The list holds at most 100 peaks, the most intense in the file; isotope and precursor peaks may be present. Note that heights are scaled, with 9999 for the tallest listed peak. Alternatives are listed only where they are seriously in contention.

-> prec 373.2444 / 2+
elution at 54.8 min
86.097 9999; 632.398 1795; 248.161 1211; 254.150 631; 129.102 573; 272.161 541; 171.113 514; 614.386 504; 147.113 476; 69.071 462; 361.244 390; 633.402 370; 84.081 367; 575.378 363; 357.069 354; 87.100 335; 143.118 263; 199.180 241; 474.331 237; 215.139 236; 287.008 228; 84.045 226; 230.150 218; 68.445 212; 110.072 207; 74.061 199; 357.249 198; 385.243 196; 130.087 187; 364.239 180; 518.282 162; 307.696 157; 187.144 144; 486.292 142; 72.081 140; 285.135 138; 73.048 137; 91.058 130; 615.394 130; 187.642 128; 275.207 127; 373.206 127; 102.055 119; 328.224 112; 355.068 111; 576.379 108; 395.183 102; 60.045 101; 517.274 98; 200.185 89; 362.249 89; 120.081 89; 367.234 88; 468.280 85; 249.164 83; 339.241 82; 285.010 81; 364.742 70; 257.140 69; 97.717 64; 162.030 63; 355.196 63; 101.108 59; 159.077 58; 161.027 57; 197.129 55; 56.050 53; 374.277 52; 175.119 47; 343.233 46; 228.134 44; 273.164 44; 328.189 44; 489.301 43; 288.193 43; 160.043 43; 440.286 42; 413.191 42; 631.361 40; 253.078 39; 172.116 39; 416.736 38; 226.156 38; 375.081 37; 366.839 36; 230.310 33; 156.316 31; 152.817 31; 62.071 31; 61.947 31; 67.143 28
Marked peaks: y1 at 147.113, y2 at 248.161, y3 at 361.244, y4 at 474.331, y5 at 575.378, y5^2 at 288.193, y6 at 632.398, b2 at 171.113, b3 at 272.161, b4 at 385.243, y1-H2O at 129.102, y1-NH3 at 130.087, y2-H2O at 230.150, y3-H2O at 343.233, y6-H2O at 614.386, y6-H2O^2 at 307.696, b3-H2O at 254.150, b4-H2O at 367.234, a2 at 143.118, a4 at 357.249, precursor-H2O^2 at 364.239, internal-GT at 159.077, internal-TL-CO at 187.144, internal-TL-H2O at 197.129, internal-TL at 215.139, internal-TLI at 328.224, T immonium at 74.061, K-NH3 immonium at 84.081, L/I immonium at 86.097, K immonium at 101.108, L/I immonium iso1 at 87.100, b2 iso1 at 172.116, y2 iso1 at 249.164, b3 iso1 at 273.164, y3 iso1 at 362.249, precursor-H2O^2 iso1 at 364.742, y5 iso1 at 576.379, y6-H2O iso1 at 615.394, y6 iso1 at 633.402
Ranked matches:
  IGTLITK (prob. 99%)
Modifications: none
Calculated mass: 744.4745 Da
Precursor error: -0.4 ppm
Explained intensity: 80%
Taxon: Staphylococcus aureus

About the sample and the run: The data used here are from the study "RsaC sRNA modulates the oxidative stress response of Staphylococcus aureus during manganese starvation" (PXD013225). The sample under study is from Staphylococcus aureus. Experimental condition: material: cytoplasmic proteins; method: label-free nanoLC-MS/MS. Digestion was done with trypsin.